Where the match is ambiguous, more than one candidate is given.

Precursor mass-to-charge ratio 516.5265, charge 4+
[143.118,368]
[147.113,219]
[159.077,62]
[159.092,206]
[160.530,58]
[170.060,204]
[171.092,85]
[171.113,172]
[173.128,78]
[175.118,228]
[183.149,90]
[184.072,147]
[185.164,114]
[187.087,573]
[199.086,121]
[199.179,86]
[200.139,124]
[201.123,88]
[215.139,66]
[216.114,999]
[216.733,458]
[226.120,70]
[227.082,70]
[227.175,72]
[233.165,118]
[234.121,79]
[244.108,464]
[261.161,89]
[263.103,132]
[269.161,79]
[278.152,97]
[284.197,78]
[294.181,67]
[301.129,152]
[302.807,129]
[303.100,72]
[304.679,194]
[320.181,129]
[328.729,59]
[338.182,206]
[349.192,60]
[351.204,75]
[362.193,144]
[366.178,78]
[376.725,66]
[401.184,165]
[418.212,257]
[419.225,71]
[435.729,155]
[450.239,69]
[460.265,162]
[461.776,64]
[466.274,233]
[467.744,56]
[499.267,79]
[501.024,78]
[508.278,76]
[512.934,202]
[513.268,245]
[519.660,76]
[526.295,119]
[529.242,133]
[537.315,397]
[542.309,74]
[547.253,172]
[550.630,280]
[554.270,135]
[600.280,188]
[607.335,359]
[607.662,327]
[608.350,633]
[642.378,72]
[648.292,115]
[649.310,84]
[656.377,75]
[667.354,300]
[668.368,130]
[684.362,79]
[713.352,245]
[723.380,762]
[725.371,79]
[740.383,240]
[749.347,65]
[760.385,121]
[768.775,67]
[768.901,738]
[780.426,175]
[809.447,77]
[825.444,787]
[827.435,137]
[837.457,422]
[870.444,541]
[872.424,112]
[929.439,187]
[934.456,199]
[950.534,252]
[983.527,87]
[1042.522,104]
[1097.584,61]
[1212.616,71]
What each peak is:
a2: 216.114
y14++: 825.444
y6: 723.380
y13++: 768.901
y5: 608.350
y7: 870.444
b2: 244.108
y4: 537.315
int. GL-CO: 143.118
y16+++: 607.335
y14+++: 550.630
y13+++ isotope: 513.268
y12++: 740.383
y3: 466.274
y1: 175.118
y2: 338.182
Imm-W: 159.092
y13+++: 512.934
y5++: 304.679
int. GL: 171.113
y7++: 435.729
b3: 301.129
y6++: 362.193
int. FD: 263.103
int. AK: 200.139
y13-NH3++: 760.385
int. LF-CO: 233.165
int. LF: 261.161
y8: 983.527
int. LL-CO: 199.179
y4++: 269.161
int. GLL: 284.197
int. LL: 227.175
b9-NH3++: 467.744
Likeliest peptide: GWGLLGPRNELFDAAKYR (0.99)
Theoretical neutral mass: 2062.0748 Da
Mass error: +1.0 ppm
Bond coverage: 13 of 17
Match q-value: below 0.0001
Precursor neutral mass: 2062.077 Da
Residues the ladder does not order: G1-W2, P7-E10

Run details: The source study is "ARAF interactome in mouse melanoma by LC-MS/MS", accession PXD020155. Taxonomy: Mus musculus. Proteins were subjected to digestion with trypsin. Instrument used: Q Exactive HF-X. Fragmentation used: HCD.